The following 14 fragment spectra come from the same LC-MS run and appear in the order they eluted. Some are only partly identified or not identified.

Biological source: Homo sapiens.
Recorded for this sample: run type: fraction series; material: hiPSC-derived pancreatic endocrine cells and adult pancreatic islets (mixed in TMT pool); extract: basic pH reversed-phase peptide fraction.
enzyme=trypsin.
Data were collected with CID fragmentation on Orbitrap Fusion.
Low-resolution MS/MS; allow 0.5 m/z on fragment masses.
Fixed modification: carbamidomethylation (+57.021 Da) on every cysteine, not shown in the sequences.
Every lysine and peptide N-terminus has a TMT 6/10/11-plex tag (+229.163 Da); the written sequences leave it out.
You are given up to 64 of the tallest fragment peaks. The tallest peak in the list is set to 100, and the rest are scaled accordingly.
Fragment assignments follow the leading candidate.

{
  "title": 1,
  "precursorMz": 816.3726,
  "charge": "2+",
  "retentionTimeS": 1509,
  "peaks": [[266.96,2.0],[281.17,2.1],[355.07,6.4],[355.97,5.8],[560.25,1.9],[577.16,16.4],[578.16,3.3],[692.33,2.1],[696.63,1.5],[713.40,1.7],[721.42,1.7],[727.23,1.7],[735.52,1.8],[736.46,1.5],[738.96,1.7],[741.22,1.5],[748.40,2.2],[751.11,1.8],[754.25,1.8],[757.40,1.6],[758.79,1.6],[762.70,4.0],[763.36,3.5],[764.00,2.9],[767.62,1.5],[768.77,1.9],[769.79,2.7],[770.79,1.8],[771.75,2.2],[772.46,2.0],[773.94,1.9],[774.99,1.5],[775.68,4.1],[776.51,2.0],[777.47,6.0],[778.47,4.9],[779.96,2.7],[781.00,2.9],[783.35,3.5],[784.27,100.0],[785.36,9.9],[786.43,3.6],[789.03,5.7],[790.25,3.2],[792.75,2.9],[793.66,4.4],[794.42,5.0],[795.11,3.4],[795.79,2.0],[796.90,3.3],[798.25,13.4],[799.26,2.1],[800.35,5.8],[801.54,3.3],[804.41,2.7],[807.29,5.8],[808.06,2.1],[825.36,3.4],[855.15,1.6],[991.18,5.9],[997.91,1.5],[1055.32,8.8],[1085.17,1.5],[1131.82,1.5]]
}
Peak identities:
* 577.16 = y4
* 578.16 = y4 iso1
* 692.33 = y5
* 777.47 = b5
* 807.29 = p-H2O++
* 1055.32 = b7
Possible sequences:
* M(ox)GITEYN(deam)NQCR (confidence 35%)

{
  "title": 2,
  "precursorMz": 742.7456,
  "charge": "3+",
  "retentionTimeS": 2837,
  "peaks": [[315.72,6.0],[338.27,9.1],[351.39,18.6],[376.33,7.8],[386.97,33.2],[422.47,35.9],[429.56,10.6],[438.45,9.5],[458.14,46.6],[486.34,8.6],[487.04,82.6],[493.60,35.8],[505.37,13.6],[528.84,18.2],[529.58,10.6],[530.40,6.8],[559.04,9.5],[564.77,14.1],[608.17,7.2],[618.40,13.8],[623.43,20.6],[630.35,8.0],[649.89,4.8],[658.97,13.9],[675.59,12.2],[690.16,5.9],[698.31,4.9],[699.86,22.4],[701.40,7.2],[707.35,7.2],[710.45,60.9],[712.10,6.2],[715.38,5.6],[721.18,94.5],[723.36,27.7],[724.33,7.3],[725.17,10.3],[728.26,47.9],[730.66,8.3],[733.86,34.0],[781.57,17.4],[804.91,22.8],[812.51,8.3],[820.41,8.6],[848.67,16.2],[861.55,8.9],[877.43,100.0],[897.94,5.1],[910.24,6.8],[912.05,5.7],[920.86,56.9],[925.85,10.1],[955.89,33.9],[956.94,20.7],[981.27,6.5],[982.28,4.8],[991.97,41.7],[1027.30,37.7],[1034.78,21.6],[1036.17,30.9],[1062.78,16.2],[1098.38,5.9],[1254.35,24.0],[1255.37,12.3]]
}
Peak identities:
* 376.33 = y1
* 429.56 = b4++
* 487.04 = b5++
* 505.37 = y2
* 559.04 = b7++
* 618.40 = y3
* 623.43 = b8++
* 630.35 = a2
* 649.89 = b9-H2O++
* 658.97 = b9++
* 701.40 = a3
* 723.36 = b10++
* 781.57 = y4
* 804.91 = b11++
* 820.41 = y13++
* 861.55 = b12++
* 925.85 = b13++
Possible sequences:
* KAAQN(deam)SGEAEYIEK (confidence 75%)
* KAAQ(deam)NSGEAEYIEK (confidence 15%)
The fragments leave the site open.

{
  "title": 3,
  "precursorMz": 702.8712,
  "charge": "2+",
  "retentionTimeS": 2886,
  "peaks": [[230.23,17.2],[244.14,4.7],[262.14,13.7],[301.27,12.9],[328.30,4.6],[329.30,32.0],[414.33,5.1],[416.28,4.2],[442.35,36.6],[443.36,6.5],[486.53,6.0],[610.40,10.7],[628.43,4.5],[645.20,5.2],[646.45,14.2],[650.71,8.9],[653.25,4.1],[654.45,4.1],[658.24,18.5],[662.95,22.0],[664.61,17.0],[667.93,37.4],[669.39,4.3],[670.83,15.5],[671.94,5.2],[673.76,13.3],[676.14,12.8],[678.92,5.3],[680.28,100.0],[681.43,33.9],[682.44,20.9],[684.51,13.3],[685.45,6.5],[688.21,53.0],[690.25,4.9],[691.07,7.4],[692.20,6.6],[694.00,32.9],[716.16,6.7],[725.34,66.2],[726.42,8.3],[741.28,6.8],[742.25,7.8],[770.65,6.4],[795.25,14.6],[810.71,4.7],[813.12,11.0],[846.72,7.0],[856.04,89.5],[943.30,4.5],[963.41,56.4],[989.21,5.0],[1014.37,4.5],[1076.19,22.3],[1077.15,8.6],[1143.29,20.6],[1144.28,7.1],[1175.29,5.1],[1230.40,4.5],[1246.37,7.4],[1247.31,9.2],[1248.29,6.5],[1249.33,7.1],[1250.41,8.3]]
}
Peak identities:
* 244.14 = y2-H2O
* 262.14 = y2
* 301.27 = a1
* 329.30 = b1
* 414.33 = a2
* 442.35 = b2
* 443.36 = b2 iso1
* 610.40 = b4
* 680.28 = y6
* 681.43 = y6 iso1
* 694.00 = p-H2O++
* 725.34 = b5
* 726.42 = b5 iso1
* 795.25 = y7
* 943.30 = b7
* 963.41 = y9
* 1014.37 = b8
* 1076.19 = y10
* 1077.15 = y10 iso1
Possible sequences:
* VLPAN(deam)SMAESR (confidence 99%)
Theoretical neutral mass: 1403.7282 Da
Intensity explained: 46%

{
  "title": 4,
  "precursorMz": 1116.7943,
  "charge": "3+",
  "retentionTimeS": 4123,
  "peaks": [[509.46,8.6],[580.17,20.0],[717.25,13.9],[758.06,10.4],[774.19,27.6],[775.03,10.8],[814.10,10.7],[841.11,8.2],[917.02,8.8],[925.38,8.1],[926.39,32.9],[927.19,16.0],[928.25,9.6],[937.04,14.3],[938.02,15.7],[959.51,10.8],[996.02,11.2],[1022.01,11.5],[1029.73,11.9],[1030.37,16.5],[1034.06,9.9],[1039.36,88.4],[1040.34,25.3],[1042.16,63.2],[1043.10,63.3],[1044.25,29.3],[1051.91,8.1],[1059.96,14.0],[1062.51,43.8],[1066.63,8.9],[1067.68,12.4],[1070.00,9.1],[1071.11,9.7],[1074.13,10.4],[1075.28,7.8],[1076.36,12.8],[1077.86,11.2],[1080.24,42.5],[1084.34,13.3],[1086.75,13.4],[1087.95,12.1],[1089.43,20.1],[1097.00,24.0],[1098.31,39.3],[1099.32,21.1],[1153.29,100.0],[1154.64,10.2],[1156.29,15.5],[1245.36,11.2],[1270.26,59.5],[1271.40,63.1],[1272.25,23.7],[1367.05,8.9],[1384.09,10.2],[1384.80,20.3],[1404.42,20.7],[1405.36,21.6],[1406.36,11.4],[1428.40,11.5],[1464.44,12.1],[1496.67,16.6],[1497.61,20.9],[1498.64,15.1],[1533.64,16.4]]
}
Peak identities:
* 580.17 = y5
* 717.25 = y6
* 774.19 = y7
* 775.03 = y7 iso1
* 814.10 = b5
* 937.04 = y8
* 1039.36 = y17++
* 1042.16 = b7
* 1043.10 = b17-H2O++
* 1051.91 = b17++
* 1080.24 = y9-NH3
* 1153.29 = y20++
* 1156.29 = b9
* 1270.26 = b10
* 1384.09 = b22++
* 1404.42 = y11
* 1405.36 = y24++
* 1496.67 = b12
* 1497.61 = b25-H2O++
Possible sequences:
* SGYYNLDGGNPEGCTQCFCYGHSASCR at M+2 (confidence 95%)
Theoretical neutral mass: 3345.3535 Da
Intensity explained: 46%

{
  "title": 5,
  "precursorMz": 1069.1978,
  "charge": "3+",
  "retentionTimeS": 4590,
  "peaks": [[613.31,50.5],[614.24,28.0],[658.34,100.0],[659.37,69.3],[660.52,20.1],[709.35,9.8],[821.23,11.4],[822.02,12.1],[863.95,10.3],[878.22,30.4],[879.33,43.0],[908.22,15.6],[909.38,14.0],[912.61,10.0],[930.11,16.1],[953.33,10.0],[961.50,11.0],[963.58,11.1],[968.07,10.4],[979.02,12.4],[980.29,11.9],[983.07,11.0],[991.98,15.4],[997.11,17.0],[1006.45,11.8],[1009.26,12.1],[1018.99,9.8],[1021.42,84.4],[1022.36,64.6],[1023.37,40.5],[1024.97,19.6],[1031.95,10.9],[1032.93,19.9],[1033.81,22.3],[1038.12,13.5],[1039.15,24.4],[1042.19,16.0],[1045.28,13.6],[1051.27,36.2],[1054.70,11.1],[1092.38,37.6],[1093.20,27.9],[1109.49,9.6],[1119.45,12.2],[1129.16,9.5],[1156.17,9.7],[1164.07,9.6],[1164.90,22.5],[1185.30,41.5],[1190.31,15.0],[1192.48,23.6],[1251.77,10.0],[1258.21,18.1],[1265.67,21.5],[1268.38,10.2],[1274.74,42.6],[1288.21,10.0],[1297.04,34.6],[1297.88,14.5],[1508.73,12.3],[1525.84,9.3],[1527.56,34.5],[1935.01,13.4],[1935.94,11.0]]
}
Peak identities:
* 613.31 = b4
* 658.34 = y4
* 821.23 = y5
* 863.95 = y14++
* 878.22 = y6
* 908.22 = b7
* 1006.45 = y8
* 1021.42 = b8
* 1022.36 = b8 iso1
* 1092.38 = y20++
* 1192.48 = b23++
Possible sequences:
* GPTQPPTLPAGSGSNDETCTGAGYPQGK at M+2 (confidence 80%)
* GPTQPPTLPAGSGSN(deam)DETCTGAGYPQGK at M+1 (confidence 5%)
The 1 Da shift has two readings: isotope or deamidation.

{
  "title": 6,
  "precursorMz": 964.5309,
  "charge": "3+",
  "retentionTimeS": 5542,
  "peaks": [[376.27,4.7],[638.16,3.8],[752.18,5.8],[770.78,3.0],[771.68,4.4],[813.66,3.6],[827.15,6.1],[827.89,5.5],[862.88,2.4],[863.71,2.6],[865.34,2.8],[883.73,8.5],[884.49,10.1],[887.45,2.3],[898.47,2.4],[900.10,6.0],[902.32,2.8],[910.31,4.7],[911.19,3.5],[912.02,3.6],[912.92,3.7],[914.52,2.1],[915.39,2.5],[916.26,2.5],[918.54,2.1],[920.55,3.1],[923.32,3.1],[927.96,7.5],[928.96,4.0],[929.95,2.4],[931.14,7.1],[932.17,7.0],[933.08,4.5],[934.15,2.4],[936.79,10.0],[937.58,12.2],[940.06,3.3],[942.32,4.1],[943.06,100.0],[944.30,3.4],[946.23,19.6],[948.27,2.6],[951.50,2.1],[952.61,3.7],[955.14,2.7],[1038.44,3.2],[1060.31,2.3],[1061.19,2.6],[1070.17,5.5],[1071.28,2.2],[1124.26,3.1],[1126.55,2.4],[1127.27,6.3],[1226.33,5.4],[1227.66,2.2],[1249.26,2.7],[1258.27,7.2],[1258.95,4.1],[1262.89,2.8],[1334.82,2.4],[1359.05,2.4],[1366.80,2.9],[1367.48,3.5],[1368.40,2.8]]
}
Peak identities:
* 752.18 = b5
* 770.78 = b10++
* 884.49 = b12++
Possible sequences:
* HAAENPGKYNILGTNTIM(ox)DK at M+1 (confidence 55%)
* HAAENP(ox)GKYNILGTNTIMDK at M+1 (confidence 30%)
The fragments leave the site open.

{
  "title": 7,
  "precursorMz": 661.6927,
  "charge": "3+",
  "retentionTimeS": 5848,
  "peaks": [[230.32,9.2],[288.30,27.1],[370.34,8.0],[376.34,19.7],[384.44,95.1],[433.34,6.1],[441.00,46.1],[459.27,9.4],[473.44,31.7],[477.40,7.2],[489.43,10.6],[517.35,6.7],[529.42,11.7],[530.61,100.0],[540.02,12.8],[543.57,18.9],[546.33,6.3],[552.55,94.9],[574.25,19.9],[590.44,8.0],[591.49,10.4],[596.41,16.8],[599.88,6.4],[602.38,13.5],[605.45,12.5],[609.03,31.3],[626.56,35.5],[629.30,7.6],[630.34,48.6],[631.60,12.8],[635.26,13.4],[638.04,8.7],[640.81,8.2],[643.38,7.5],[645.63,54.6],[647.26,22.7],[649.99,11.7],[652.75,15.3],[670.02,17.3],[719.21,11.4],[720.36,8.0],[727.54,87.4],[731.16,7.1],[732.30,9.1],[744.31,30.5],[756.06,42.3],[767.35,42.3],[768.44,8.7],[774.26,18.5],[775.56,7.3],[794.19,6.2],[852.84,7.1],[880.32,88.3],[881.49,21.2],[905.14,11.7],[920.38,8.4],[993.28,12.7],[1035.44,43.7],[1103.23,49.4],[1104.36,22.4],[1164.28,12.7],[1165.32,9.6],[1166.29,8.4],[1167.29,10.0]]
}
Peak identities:
* 376.34 = y1
* 384.44 = b5++
* 441.00 = b6++
* 473.44 = y2
* 489.43 = b7++
* 517.35 = b3
* 540.02 = b8++
* 552.55 = y8++
* 596.41 = b9-H2O++
* 599.88 = y9-H2O++
* 602.38 = a4
* 605.45 = b9++
* 609.03 = y9++
* 630.34 = b4
* 645.63 = y4
* 670.02 = b10++
* 727.54 = b11++
* 756.06 = b12++
* 767.35 = b5
* 768.44 = b5 iso1
* 774.26 = y5
* 775.56 = y12-H2O++
* 880.32 = b6
* 881.49 = b6 iso1
Possible sequences:
* GETIHIPTMEN(deam)GPK (confidence 99%)
Theoretical neutral mass: 1982.0549 Da
Intensity explained: 56%

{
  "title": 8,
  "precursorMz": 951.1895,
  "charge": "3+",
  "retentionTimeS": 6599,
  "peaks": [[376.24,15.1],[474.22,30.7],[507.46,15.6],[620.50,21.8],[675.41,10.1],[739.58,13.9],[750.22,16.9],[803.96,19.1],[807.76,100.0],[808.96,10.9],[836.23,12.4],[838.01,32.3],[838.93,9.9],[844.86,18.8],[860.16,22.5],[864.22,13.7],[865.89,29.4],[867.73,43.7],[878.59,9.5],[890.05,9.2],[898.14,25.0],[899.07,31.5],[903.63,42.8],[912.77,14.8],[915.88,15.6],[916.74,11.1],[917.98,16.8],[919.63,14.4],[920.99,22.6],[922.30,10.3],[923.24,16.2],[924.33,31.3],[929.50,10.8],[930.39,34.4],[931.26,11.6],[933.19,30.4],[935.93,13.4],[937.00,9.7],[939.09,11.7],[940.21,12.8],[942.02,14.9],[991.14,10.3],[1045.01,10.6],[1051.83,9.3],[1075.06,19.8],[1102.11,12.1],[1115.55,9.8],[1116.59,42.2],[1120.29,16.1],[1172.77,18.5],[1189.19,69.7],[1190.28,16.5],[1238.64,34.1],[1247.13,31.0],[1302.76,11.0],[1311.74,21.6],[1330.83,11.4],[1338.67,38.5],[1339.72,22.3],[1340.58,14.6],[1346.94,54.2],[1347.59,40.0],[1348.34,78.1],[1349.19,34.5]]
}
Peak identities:
* 376.24 = y1
* 474.22 = b2
* 507.46 = y2
* 620.50 = y3
* 739.58 = y8++
* 860.16 = y10++
* 865.89 = b11++
* 903.63 = y11++
* 930.39 = b12++
* 1051.83 = b14++
* 1075.06 = y14++
* 1115.55 = b8-NH3
* 1172.77 = b16++
* 1189.19 = y16++
* 1238.64 = b17++
* 1247.13 = y17++
Possible sequences:
* EDTQTLQSLQKENQELMK at M+1 (confidence 98%)
Theoretical neutral mass: 2849.5413 Da
Intensity explained: 28%

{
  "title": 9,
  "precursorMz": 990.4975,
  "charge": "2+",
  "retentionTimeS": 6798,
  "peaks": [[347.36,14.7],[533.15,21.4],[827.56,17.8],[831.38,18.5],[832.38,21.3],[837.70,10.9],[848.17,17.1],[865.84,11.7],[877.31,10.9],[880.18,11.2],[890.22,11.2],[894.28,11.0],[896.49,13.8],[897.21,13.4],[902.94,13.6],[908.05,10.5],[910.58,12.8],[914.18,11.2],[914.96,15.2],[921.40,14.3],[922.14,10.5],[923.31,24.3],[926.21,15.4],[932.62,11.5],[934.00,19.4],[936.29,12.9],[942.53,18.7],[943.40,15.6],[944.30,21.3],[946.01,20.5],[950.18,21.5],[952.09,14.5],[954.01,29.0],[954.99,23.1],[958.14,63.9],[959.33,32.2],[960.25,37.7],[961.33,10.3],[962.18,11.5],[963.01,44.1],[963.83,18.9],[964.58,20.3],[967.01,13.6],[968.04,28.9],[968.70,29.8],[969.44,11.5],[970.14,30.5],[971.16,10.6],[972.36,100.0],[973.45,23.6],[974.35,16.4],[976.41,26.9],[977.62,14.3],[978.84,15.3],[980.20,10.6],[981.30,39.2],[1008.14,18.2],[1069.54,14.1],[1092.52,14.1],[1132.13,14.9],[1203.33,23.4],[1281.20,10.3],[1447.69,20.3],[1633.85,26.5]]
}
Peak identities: no ion series assigned
Possible sequences: no peptide assigned

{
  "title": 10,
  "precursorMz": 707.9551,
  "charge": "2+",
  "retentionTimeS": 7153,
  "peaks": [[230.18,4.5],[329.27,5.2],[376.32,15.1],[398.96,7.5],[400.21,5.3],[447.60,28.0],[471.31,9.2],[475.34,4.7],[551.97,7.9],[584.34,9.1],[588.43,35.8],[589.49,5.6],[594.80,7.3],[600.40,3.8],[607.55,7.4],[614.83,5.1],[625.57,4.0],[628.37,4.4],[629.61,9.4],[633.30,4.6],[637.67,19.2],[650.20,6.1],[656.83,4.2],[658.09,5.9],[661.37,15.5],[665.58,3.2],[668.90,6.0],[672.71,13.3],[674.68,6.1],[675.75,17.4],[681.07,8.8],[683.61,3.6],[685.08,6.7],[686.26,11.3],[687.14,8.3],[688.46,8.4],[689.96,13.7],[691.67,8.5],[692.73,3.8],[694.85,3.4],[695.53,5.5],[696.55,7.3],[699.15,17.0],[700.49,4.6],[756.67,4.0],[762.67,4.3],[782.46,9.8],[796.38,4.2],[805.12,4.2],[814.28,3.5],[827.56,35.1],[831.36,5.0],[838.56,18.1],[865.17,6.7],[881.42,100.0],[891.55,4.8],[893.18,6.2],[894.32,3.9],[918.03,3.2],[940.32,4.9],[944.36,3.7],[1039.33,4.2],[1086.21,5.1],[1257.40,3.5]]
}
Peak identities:
* 329.27 = b1
* 376.32 = y1
* 400.21 = b2
* 471.31 = b3
* 475.34 = y2
* 584.34 = b4
* 588.43 = y3
* 589.49 = y3 iso1
* 695.53 = b5-NH3
* 699.15 = p-H2O++
* 827.56 = b6
Possible sequences:
* VAALQN(deam)LVK (confidence 98%)
Theoretical neutral mass: 1413.8961 Da
Intensity explained: 24%

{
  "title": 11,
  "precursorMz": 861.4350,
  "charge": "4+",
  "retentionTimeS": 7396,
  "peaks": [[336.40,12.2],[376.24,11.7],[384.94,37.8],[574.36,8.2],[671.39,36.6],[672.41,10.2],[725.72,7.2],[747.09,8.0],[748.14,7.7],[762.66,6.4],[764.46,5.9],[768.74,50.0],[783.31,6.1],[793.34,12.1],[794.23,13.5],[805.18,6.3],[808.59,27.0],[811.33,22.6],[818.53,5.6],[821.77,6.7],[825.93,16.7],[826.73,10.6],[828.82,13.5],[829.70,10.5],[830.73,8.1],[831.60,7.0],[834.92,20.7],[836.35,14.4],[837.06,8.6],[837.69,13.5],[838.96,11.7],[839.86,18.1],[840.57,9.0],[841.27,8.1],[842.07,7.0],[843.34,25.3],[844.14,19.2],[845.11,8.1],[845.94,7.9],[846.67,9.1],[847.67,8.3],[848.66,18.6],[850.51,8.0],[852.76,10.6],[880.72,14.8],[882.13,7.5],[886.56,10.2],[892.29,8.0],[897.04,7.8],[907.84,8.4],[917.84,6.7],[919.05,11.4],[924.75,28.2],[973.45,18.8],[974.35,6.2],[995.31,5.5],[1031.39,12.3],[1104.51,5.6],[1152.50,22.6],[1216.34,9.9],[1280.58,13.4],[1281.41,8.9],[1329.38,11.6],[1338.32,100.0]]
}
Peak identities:
* 336.40 = y4++
* 376.24 = y1
* 384.94 = y5++
* 574.36 = y3
* 671.39 = y4
* 672.41 = y4 iso1
* 768.74 = y5
* 793.34 = b9++
* 837.06 = b10++
* 880.72 = b11++
* 973.45 = b12++
* 1031.39 = b13++
* 1152.50 = b15++
* 1216.34 = b16++
* 1280.58 = b17++
Possible sequences:
* LEFDYSEDKSSWDNQQENPPPTK at M+1 (confidence 95%)
Theoretical neutral mass: 3440.6981 Da
Intensity explained: 31%

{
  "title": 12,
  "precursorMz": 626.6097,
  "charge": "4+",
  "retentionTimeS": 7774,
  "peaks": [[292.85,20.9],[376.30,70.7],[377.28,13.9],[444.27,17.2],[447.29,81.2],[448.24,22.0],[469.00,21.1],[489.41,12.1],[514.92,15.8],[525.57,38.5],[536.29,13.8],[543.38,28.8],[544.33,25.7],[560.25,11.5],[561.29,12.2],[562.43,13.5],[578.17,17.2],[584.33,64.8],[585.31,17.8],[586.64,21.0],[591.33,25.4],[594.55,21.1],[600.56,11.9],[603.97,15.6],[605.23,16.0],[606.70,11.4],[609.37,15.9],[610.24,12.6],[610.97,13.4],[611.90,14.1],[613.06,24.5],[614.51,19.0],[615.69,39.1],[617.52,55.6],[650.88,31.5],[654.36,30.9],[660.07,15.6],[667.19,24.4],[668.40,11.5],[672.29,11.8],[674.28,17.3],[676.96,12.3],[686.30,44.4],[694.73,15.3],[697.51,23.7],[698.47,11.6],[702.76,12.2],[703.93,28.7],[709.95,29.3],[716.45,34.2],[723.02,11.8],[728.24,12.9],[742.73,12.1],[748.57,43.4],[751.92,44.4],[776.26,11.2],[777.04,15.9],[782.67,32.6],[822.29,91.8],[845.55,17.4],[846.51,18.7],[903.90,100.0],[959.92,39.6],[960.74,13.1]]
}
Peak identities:
* 292.85 = y3++
* 376.30 = y1
* 377.28 = y1 iso1
* 447.29 = y2
* 448.24 = y2 iso1
* 514.92 = b5++
* 543.38 = b6++
* 584.33 = y3
* 585.31 = y3 iso1
* 686.30 = b13+++
* 697.51 = y4
* 698.47 = y4 iso1
* 748.57 = b9++
* 822.29 = b10++
* 903.90 = b11++
* 959.92 = b12++
Possible sequences:
* KISQLGYSCFYIHAK at M+1 (confidence 99%)
Theoretical neutral mass: 2501.4073 Da
Intensity explained: 42%

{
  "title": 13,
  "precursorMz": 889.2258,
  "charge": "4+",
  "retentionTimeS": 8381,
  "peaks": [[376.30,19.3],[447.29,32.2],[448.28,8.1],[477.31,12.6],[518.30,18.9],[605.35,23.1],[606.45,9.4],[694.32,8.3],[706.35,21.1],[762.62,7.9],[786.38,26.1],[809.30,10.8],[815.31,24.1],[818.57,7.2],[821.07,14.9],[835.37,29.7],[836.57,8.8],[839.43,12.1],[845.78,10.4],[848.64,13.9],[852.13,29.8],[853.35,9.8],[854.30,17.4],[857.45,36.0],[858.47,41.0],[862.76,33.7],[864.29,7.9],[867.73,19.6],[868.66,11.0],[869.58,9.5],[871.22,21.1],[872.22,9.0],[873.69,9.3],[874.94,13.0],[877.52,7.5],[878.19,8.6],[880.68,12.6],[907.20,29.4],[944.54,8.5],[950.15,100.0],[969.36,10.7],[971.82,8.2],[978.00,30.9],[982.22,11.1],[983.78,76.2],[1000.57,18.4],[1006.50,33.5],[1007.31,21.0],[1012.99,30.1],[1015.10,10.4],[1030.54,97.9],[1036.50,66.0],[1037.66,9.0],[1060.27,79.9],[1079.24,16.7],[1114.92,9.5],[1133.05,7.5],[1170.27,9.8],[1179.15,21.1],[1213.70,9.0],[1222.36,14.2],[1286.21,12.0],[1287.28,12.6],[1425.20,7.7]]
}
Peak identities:
* 376.30 = y1
* 447.29 = y2
* 448.28 = y2 iso1
* 518.30 = y3
* 605.35 = y4
* 606.45 = y4 iso1
* 694.32 = b8++
* 706.35 = y5
* 786.38 = b18+++
* 815.31 = b19+++
* 818.57 = y6-NH3
* 835.37 = y6
* 836.57 = y6 iso1
* 950.15 = b22+++ or b13-NH3++
* 983.78 = b23+++
* 1015.10 = b14++
* 1030.54 = b5
* 1036.50 = b25+++
* 1060.27 = b26+++
* 1079.24 = b15++
* 1133.05 = y20-NH3++
* 1222.36 = b19++
* 1286.21 = b20++
Possible sequences:
* DQKLSELDDRADALQAGASQFETSAAK at M+1 (confidence 99%)
Theoretical neutral mass: 3551.8676 Da
Intensity explained: 52%

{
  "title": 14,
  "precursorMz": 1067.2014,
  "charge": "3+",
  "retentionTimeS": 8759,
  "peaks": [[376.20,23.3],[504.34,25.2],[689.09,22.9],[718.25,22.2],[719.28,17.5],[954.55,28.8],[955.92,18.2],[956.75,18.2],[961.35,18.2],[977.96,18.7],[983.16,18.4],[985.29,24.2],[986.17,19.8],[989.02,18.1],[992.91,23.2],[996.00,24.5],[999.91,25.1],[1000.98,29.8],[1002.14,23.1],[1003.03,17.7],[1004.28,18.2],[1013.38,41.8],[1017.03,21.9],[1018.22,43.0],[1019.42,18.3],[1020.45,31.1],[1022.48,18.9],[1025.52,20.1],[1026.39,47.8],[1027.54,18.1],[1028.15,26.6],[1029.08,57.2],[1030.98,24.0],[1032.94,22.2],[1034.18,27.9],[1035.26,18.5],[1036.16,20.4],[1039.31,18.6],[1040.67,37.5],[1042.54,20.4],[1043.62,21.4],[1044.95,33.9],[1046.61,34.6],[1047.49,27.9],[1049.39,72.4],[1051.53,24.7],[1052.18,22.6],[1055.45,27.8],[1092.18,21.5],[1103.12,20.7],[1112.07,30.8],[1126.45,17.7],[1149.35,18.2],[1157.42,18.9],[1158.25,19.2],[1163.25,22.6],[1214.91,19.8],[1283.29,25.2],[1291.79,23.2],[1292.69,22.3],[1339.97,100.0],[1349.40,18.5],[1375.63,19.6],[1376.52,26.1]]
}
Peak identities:
* 376.20 = y1
* 504.34 = y2
* 1026.39 = y17++
* 1046.61 = y7-H2O
* 1047.49 = y7-H2O iso1
* 1157.42 = y19++
* 1291.79 = b22++
* 1375.63 = b10
Possible sequences:
* LLEDGEDFNLGDALDSSNSMQTIQK at M+1 (confidence 25%)